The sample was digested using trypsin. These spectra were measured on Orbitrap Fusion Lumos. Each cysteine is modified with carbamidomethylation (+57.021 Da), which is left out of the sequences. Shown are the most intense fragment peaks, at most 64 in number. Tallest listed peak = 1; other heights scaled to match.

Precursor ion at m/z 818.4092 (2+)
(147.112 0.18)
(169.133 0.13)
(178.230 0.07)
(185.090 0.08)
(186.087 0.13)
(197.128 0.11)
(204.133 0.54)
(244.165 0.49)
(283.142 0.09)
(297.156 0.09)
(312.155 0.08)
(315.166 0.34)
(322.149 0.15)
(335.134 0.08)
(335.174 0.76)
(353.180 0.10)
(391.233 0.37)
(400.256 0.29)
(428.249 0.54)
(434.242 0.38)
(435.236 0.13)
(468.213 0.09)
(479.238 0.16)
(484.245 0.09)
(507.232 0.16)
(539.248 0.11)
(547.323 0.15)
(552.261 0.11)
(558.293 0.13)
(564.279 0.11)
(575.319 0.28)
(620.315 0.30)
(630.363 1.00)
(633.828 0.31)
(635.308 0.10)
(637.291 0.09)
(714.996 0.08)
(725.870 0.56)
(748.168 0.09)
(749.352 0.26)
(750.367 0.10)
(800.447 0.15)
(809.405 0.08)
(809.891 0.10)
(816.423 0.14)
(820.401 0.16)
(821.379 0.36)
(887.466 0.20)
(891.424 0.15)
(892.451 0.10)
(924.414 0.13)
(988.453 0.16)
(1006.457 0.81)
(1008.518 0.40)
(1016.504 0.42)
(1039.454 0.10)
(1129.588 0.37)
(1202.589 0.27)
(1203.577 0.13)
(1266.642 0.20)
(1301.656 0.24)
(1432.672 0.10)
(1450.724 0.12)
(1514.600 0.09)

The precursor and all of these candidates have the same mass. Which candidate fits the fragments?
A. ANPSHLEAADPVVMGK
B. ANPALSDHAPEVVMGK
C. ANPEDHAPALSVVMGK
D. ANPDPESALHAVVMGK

Candidate A, ANPSHLEAADPVVMGK.

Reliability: 0.99
What each peak is: 147.112 y1; 169.133 internal-PV-CO; 185.090 internal-PS; 186.087 b2; 197.128 internal-PV; 204.133 y2; 283.142 b3; 312.155 internal-DPV; 322.149 internal-PSH; 335.174 y3; 434.242 y4; 435.236 y9-H2O++; 479.238 a5; 507.232 b5; 552.261 b11++; 564.279 internal-PSHLE; 620.315 b6; 630.363 y6; 633.828 y12++; 725.870 y14++; 749.352 b7; 809.405 precursor-H2O++; 809.891 precursor-NH3++; 816.423 y8; 820.401 b8; 887.466 y9; 891.424 b9; 988.453 b10-H2O; 1006.457 b10; 1016.504 y10; 1129.588 y11; 1202.589 b12; 1266.642 y12; 1301.656 b13; 1432.672 b14; 1450.724 y14